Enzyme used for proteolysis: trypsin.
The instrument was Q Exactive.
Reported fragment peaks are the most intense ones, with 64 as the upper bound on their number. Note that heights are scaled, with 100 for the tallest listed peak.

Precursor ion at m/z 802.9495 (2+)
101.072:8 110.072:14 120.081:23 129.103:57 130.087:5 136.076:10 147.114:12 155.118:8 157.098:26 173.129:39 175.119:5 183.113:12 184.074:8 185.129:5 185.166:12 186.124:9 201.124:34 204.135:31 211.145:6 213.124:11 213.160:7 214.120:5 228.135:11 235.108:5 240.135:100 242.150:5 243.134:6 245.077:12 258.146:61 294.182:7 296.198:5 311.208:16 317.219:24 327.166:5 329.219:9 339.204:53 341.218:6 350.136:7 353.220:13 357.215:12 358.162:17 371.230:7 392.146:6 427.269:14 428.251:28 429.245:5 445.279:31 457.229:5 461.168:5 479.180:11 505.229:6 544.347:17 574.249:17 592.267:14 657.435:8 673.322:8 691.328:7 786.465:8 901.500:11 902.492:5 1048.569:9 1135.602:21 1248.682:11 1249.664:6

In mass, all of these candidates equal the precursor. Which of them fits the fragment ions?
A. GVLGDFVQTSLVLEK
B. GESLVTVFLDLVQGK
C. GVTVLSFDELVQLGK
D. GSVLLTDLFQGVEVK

C, sequence GVTVLSFDELVQLGK. b and y ions with a match: 2 for A, 3 for B, 13 for C and 4 for D.

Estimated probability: 99%
Annotation: 147.114 -> y_1, 204.135 -> y_2, 317.219 -> y_3, 445.279 -> y_4, 544.347 -> y_5, 657.435 -> y_6, 901.500 -> y_8, 1048.569 -> y_9, 1135.602 -> y_10, 1248.682 -> y_11, 157.098 -> b_2, 258.146 -> b_3, 357.215 -> b_4, 130.087 -> y_1-NH3, 186.124 -> y_2-H2O, 427.269 -> y_4-H2O, 428.251 -> y_4-NH3, 240.135 -> b_3-H2O, 339.204 -> b_4-H2O, 129.103 -> a_2, 329.219 -> a_4, 173.129 -> internal-VT-CO, 183.113 -> internal-VT-H2O, 185.166 -> internal-VL-CO, 201.124 -> internal-VT, 213.160 -> internal-VL, 228.135 -> internal-VQ, 235.108 -> internal-SF, 242.150 -> internal-QL, 243.134 -> internal-EL, 245.077 -> internal-DE, 341.218 -> internal-LVQ, 350.136 -> internal-SFD, 358.162 -> internal-DEL, 392.146 -> internal-FDE, 457.229 -> internal-DELV, 479.180 -> internal-SFDE, 505.229 -> internal-FDEL, 101.072 -> imm(Q), 120.081 -> imm(F)